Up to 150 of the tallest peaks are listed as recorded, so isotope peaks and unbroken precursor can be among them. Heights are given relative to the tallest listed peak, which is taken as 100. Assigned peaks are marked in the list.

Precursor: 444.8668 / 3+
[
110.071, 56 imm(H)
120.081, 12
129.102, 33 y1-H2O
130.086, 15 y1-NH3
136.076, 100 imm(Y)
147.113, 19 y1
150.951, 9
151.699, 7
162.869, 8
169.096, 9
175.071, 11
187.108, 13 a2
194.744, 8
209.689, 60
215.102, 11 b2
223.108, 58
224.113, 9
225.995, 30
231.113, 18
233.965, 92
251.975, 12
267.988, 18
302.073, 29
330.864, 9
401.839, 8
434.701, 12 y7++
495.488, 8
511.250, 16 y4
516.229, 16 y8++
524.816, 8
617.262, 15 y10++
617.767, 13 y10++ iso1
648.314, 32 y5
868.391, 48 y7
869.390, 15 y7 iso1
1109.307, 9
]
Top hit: VDSYGYHSNYK (0.99)
Modifications: none
Formula: C60H81N15O20
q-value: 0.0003
Stretches of unproven order: G5-Y6, S8-Y10

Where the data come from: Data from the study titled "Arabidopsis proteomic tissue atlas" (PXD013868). Biological source: Arabidopsis thaliana. Conditions of this sample: strain: Columbia-0; genotype: wild type. The digestion used trypsin. Mass spectrometer: Q Exactive HF. Fragmentation method: HCD.